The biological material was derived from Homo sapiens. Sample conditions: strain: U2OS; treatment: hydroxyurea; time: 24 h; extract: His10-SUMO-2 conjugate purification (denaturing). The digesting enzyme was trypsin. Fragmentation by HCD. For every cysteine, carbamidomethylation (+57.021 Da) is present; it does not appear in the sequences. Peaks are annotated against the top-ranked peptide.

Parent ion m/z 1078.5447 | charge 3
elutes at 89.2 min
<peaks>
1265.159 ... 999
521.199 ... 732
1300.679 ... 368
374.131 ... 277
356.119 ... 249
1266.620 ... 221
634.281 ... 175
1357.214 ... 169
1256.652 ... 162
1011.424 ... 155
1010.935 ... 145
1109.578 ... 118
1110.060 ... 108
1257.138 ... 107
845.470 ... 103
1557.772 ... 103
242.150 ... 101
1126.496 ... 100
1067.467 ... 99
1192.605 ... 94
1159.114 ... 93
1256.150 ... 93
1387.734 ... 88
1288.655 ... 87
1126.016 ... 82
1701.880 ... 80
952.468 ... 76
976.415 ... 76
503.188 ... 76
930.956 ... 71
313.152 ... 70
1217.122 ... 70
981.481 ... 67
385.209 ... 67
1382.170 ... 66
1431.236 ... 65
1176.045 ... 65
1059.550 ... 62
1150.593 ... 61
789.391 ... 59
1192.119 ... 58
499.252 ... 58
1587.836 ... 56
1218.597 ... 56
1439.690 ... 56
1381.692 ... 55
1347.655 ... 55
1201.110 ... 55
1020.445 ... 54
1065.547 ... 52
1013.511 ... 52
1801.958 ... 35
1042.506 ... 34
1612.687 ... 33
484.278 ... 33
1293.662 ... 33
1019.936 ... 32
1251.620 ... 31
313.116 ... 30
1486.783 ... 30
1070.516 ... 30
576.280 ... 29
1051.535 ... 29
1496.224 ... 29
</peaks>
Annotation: y_4 (576.28); y_6 (845.47); y_11 (1288.66); y_12 (1387.73); y_13 (1486.78); y_14 (1587.84); y_15 (1701.88); y_20++ (1109.58); y_21++ (1159.11); y_23++ (1265.16); y_24++ (1300.68); y_25++ (1357.21); b_3 (374.13); b_4 (521.20); b_5 (634.28); y_21-NH3++ (1150.59); y_23-H2O++ (1256.15); y_23-NH3++ (1256.65); b_3-H2O (356.12); b_4-H2O (503.19); GAL internal (242.15)
Sequence: [Carbamyl]-DSQFLAPDVTSTQVNTVVSGALDRLHYEK - fairly confident, 90%
Modifications: carbamylation on the N-terminus
Formula: C140H221N39O49
Monoisotopic mass: 3232.6000 Da
Taxon: Homo sapiens